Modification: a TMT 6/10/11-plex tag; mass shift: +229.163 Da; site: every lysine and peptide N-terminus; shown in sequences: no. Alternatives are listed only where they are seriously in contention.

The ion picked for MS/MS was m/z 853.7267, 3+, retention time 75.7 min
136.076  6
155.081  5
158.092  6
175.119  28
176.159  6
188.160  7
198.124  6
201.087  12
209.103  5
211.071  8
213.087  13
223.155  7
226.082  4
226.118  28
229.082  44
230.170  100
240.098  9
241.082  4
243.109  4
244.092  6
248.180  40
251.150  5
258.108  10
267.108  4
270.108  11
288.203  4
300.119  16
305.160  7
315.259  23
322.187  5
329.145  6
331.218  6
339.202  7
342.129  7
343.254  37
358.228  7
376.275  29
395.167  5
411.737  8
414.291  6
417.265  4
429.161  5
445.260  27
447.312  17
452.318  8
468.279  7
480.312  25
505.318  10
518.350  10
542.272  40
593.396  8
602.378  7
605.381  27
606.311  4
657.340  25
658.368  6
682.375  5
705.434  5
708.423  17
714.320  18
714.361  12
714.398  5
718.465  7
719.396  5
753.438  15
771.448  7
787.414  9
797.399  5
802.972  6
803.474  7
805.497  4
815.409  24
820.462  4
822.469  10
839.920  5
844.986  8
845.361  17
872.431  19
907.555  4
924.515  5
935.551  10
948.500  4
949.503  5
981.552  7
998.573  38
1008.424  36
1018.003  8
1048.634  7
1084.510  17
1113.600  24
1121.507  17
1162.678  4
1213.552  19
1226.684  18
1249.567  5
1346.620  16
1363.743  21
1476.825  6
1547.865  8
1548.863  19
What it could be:
1. TNPDGTGPDEPQIYMGDGYFR | firm
Chemical formula: C109[13C]4H164N27[15N]O38S
Precursor mass error: -0.2 ppm
Backbone bonds with an ion: 16 of 20
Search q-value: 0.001
Organism: Drosophila melanogaster
Residues the ladder does not order: P3-D4, P8-D9, G16-D17, G18-Y19
Annotation: y(1)+ at 175.119; y(2)+ at 322.187; y(4)+ at 542.272; y(6)+ at 714.320; y(7)+ at 845.361; y(8)+ at 1008.424; y(9)+ at 1121.507; y(10)+ at 1249.567; y(11)+ at 1346.620; b(1)+ at 331.218; b(2)+ at 445.260; b(4)+ at 657.340; b(5)+ at 714.361; b(6)+ at 815.409; b(7)+ at 872.431; b(9)+ at 1084.510; b(10)+ at 1213.552; y(1)-NH3+ at 158.092; y(2)-NH3+ at 305.160; b(6)-H2O+ at 797.399; a(2)+ at 417.265; a(6)+ at 787.414; internal PDG at 270.108; internal PQI at 339.202; internal PDE at 342.129; Y immonium at 136.076; whole tag at 230.170

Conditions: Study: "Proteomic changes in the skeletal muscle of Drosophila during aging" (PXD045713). The origin of the sample is Drosophila melanogaster. Sample details: run type: fraction series; strain: w1118; material: thorax (skeletal muscle), male; mixed conditions: age 1 week and 8 weeks; fraction: 6. Cleaved with trypsin. Setup: Orbitrap Fusion, HCD.